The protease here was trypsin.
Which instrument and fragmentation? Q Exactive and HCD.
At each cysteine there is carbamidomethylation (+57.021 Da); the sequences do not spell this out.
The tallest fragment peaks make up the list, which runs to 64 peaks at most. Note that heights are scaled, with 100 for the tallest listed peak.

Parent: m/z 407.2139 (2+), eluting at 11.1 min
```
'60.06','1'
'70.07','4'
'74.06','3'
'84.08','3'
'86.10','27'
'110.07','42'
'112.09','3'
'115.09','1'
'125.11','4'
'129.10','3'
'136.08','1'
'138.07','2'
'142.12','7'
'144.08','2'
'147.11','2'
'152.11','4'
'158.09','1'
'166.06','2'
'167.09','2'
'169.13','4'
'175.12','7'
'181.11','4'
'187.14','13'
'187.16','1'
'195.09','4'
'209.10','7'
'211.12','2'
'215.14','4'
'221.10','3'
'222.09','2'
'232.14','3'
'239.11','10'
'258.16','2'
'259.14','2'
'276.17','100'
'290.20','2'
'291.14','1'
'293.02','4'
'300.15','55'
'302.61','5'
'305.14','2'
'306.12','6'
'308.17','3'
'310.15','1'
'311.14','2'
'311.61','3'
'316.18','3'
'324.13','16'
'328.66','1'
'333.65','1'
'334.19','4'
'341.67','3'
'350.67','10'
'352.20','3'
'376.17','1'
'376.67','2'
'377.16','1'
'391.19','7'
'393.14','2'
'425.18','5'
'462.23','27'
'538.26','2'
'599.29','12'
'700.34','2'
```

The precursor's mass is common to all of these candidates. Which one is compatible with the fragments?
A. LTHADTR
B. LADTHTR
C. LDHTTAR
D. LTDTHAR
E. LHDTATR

The answer is A. Ion matches (b and y): 11 for A, 5 for B, 3 for C, 6 for D and 5 for E.

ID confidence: 99%
Peak labels:
Imm-T 74.06
Imm-L/I 86.10
Imm-H 110.07
Imm-R-NH3 112.09
y1-NH3 158.09
y1 175.12
int HA-CO 181.11
a2 187.14
int HA 209.10
int TH-CO 211.12
b2 215.14
int TH-H2O 221.10
int TH 239.11
y2-H2O 258.16
y2-NH3 259.14
y2 276.17
y5-H2O^2 291.14
y5^2 300.15
int THA 310.15
int HAD 324.13
b3-H2O 334.19
y6-H2O^2 341.67
y6^2 350.67
b3 352.20
y3 391.19
int THAD 425.18
y4 462.23
b5 538.26
y5 599.29
y6 700.34